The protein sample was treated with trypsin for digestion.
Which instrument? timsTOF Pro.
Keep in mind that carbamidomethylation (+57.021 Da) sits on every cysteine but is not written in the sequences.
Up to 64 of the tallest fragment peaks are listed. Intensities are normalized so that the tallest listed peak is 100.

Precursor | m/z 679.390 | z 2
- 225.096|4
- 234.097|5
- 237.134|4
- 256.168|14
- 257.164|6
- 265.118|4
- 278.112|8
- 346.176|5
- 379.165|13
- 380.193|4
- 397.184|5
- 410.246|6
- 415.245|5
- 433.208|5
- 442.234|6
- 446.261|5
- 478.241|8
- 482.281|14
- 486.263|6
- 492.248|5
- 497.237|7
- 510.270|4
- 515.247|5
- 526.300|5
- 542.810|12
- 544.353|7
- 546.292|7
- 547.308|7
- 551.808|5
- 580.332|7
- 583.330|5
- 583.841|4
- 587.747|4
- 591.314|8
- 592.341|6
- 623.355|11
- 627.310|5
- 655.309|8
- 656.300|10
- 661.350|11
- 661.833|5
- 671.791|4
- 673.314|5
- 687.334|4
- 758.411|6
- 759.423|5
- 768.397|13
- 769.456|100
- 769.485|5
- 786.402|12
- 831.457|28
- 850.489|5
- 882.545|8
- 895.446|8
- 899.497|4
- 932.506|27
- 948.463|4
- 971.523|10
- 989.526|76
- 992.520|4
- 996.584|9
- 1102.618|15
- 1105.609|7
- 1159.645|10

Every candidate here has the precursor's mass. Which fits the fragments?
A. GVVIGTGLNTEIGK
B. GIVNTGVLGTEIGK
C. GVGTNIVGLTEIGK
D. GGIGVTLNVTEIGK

Answer A: GVVIGTGLNTEIGK.

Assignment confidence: 99%
Assignments:
  256.17 b3
  446.26 y4
  486.26 y10-18^2
  547.31 y5
  551.81 y11^2
  592.34 y12-18^2
  661.35 y6
  831.46 y8
  932.51 y9
  971.52 y10-18
  989.53 y10
  1102.62 y11